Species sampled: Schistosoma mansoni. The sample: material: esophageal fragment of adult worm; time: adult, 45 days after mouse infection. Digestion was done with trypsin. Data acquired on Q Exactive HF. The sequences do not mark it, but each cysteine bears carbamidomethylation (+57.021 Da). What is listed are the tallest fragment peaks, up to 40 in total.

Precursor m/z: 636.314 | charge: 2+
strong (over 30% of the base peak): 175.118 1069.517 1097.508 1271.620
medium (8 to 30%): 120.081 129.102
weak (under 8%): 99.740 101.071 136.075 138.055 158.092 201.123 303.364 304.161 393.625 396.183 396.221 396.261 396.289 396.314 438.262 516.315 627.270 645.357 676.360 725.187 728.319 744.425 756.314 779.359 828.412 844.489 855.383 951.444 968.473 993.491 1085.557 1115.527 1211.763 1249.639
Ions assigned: {"175.118": "y1 +R", "304.161": "y2 +E", "516.315": "y4 +VI", "645.357": "y5 +E", "627.270": "b5", "756.314": "b6 +E", "855.383": "b7 +V", "968.473": "b8 +I", "1097.508": "b9 +E", "158.092": "y1-NH3", "779.359": "y6-NH3", "993.491": "y8-NH3", "951.444": "b8-NH3", "728.319": "a6", "1069.517": "a9", "1271.620": "p", "120.081": "imm F"}
Proposed peptide: FNTLEEVIER with a sodium ion in place of a proton (+21.982 Da); the site is not settled
Chance of being right: 0.90